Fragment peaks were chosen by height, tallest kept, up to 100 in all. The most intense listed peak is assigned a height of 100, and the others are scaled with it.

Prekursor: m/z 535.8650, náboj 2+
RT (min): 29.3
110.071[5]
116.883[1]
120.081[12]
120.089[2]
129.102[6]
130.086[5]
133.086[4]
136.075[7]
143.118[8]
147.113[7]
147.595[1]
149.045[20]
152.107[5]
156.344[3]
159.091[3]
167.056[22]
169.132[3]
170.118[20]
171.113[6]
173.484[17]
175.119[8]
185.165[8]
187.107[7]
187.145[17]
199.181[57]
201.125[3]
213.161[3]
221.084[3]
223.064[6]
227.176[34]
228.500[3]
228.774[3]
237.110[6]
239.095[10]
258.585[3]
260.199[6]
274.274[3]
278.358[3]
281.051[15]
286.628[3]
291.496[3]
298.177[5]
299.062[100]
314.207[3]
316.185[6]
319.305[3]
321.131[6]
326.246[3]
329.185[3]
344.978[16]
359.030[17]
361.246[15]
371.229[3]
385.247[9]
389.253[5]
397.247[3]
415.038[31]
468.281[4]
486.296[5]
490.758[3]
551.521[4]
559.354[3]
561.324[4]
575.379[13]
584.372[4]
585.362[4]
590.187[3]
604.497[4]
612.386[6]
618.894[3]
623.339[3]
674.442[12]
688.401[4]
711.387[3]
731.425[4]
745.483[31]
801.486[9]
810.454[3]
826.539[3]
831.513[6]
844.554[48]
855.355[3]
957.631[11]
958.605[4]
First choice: ILVAVK[+86.0368]TLK
Match probability: 90%
Modified residues: hydroxyisobutyrylation on K6
Chemical formula: C51H95N11O13
Calculated mass: 1069.7111 Da
Bond coverage: 8 of 8
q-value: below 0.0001
Protein: BDNF/NT-3 growth factors receptor (Ntrk2, P15209)
Location: 566-574
Order not fixed by the main ion series: none
Marked peaks: a2+ at 199.181, y7+ at 844.554, b2+ at 227.176, y6+ at 745.483, y3+ at 361.246, y4+ at 575.379, y5+ at 674.442, y8+ at 957.631, int AVK[+86.0368] at 385.247, y1+ at 147.113, y1-H2O+ at 129.102, y2+ at 260.199, y1-NH3+ at 130.086, int AVK[+86.0368]T at 486.296, b3+ at 326.246, y7-H2O+ at 826.539

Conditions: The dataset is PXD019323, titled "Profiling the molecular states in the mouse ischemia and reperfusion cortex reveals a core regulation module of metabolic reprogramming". The biological source of the sample is Mus musculus. Brain tissue lysed in 8 M urea, reduced, alkylated, trypsin digested; lactylpeptides enriched with pan anti-lactyllysine antibody beads; nanoLC (EASY-nLC 1000, 15 cm C18) on Q Exactive Plus, DDA top 12. Protein digestion was performed with trypsin. Fragmentation: HCD; instrument: Q Exactive Plus.